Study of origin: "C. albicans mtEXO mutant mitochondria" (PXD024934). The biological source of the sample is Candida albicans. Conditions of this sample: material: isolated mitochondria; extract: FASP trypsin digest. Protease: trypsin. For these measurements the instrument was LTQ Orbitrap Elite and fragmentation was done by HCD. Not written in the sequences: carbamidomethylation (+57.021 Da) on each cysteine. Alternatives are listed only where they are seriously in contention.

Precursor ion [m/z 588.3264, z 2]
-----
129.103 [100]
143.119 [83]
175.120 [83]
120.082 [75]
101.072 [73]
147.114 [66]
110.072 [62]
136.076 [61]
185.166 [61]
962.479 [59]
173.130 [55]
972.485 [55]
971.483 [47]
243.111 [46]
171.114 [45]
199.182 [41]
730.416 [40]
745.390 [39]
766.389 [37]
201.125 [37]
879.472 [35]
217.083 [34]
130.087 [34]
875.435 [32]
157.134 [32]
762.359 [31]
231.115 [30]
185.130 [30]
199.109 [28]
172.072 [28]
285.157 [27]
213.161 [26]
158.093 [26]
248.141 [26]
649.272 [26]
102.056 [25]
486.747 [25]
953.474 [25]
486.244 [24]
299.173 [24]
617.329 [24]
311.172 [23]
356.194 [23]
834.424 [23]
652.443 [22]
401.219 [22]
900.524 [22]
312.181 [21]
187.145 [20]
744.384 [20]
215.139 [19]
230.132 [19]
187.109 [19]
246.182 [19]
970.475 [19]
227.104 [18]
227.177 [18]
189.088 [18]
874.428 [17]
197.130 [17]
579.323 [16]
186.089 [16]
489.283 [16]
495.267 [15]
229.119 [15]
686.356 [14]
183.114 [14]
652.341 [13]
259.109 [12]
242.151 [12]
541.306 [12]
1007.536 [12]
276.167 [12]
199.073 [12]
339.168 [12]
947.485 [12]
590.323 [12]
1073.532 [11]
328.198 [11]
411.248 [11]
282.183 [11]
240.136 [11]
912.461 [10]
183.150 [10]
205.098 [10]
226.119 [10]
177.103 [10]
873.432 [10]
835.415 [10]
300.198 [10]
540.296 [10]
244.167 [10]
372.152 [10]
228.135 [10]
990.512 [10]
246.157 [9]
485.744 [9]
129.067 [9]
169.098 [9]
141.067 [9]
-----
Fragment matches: 129.103 = y1-H2O+, 120.082 = F immonium, 101.072 = a1+, 147.114 = y1+, 730.416 = y6+, 130.087 = y1-NH3+, 248.141 = a2+, 102.056 = E immonium, 617.329 = y5+, 900.524 = y8+, 246.182 = y2+, 579.323 = precursor-H2O++, 259.109 = b2-NH3+, 912.461 = b8-H2O+
Call: QFGIINQEVK (confidence 0.99)
Formula: C53H86N14O16
Bond coverage: 5 of 9
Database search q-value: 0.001
From protein: Uncharacterized protein (CAALFM_C105210CA, A0A1D8PDG9)
Protein positions: 320-329
Taxon: Candida albicans
Order taken from the database: Q1-F2, G3-I4, N6-E8